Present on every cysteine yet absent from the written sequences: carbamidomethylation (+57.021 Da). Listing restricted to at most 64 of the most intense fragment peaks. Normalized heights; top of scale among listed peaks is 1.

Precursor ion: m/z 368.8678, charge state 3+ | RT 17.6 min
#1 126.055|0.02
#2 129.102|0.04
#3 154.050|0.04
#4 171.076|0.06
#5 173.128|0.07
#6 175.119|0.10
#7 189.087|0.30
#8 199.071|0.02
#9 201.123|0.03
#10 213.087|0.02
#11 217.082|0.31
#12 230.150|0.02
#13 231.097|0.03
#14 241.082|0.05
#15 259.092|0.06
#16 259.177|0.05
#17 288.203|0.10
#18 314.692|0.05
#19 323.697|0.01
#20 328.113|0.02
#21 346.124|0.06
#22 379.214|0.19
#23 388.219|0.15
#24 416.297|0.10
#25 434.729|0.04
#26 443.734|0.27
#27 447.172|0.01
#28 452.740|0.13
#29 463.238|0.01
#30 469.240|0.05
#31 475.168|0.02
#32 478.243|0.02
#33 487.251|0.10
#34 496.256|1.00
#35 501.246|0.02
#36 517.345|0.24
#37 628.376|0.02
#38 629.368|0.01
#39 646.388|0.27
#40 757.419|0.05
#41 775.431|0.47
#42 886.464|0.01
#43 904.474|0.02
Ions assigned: y1 175.119, y2 288.203, y3 416.297, y4 517.345, y4²⁺ 259.177, y5 646.388, y5²⁺ 323.697, y6 775.431, y6²⁺ 388.219, y7 904.474, y7²⁺ 452.740, y8²⁺ 496.256, b2 201.123, y5-H2O 628.376, y5-NH3 629.368, y5-H2O²⁺ 314.692, y6-H2O 757.419, y6-H2O²⁺ 379.214, y7-H2O 886.464, y7-H2O²⁺ 443.734, y8-H2O²⁺ 487.251, a2 173.128, SE-CO internal 189.087, SE-H2O internal 199.071, ET-H2O internal 213.087, SE internal 217.082, TK internal 230.150, ET internal 231.097, EE-H2O internal 241.082, EE internal 259.092, SEE-H2O internal 328.113, SEE internal 346.124, SEEE internal 475.168
Proposed sequence: ISEEETKLR
Confidence: 0.99
PTMs: none
Chemical formula: C46H81N13O18
Mass error: -0.6 ppm
Matched intensity: 93%
Bonds covered: 8 of 8
Stretches of unproven order: none

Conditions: The fragments were produced by HCD. Origin: chemical peptide synthesis.